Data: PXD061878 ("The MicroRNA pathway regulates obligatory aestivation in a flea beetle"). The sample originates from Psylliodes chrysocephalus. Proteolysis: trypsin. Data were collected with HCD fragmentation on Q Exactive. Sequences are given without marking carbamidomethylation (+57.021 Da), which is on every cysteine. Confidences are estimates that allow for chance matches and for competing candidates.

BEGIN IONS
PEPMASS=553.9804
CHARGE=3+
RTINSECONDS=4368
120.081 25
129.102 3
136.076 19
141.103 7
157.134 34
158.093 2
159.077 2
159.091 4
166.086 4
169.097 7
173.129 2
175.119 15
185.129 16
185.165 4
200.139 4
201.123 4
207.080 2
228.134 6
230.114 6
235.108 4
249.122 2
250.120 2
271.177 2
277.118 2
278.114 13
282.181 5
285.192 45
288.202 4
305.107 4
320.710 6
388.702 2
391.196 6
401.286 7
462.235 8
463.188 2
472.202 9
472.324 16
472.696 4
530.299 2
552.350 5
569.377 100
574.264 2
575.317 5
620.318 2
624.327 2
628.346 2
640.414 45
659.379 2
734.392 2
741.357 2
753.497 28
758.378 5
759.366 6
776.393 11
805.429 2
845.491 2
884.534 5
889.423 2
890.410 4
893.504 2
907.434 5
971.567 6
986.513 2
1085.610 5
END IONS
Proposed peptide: AIYNINSMIAPALLR
Match confidence: 0.99
Alternatives: none in contention
Monoisotopic mass: 1658.9178 Da | Bond coverage: 13 of 14 | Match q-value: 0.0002 | From protein: Enolase (PSYICH_LOCUS1962, A0A9P0CL10) | Protein's organism: Psylliodes chrysocephalus | Measured neutral mass: 1658.919 Da | Order not fixed by the main ion series: Y3-N4
Labelled peaks: y1 175.119; y2 288.202; y3 401.286; y4 472.324; y5 569.377; y5^2 285.192; y6 640.414; y6^2 320.710; y7 753.497; y8 884.534; y9 971.567; y10 1085.610; y14^3 530.299; b2 185.129; b4 462.235; b5 575.317; b7 776.393; b8 907.434; y1-17 158.093; y2-17 271.177; y5-17 552.350; b7-18 758.378; b7-17 759.366; b8-18 889.423; b8-17 890.410; a2 157.134; AP-28 internal 141.103; AP internal 169.097; NI-28 internal 200.139; NI internal 228.134; YN-28 internal 250.120; YN internal 278.114; IAP internal 282.181; IYN internal 391.196; Imm-Y 136.076